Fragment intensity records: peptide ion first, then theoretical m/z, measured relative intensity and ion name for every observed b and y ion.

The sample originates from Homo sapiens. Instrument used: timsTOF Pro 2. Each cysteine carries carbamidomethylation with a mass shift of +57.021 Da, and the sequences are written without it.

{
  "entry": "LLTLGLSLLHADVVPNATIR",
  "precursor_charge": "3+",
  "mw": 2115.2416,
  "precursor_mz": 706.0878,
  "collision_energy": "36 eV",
  "msms": [[227.175, 86, "b2"], [441.307, 27, "b4"], [460.288, 33, "y4"], [596.825, 52, "y11^2+"], [624.372, 75, "b12^2+"], [671.383, 100, "y6"], [770.452, 48, "y7"], [809.967, 29, "y15^2+"], [838.478, 78, "y16^2+"], [945.544, 47, "y18^2+"], [984.547, 30, "y9"], [1055.584, 16, "y10"], [1192.643, 60, "y11"]]
}

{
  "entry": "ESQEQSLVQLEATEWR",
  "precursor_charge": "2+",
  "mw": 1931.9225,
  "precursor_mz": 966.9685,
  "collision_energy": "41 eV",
  "msms": [[361.198, 89, "y2"], [474.183, 92, "b4"], [490.241, 16, "y3"], [591.289, 46, "y4"], [602.242, 44, "b5"], [662.326, 79, "y5"], [689.274, 75, "b6"], [791.368, 39, "y6"], [802.358, 98, "b7"], [901.426, 43, "b8"], [904.452, 33, "y7"], [1029.485, 16, "b9"], [1032.511, 36, "y8"], [1131.579, 87, "y9"], [1142.569, 33, "b10"], [1244.663, 16, "y10"], [1271.611, 79, "b11"], [1331.695, 20, "y11"], [1342.649, 16, "b12"], [1459.754, 100, "y12"], [1588.797, 18, "y13"]]
}

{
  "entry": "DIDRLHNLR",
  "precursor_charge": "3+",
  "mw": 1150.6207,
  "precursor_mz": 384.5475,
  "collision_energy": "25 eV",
  "msms": [[288.203, 40, "y2"], [402.246, 13, "y3"], [404.749, 100, "y6^2+"], [462.262, 74, "y7^2+"], [500.246, 56, "b4"], [539.305, 32, "y4"], [652.389, 79, "y5"]]
}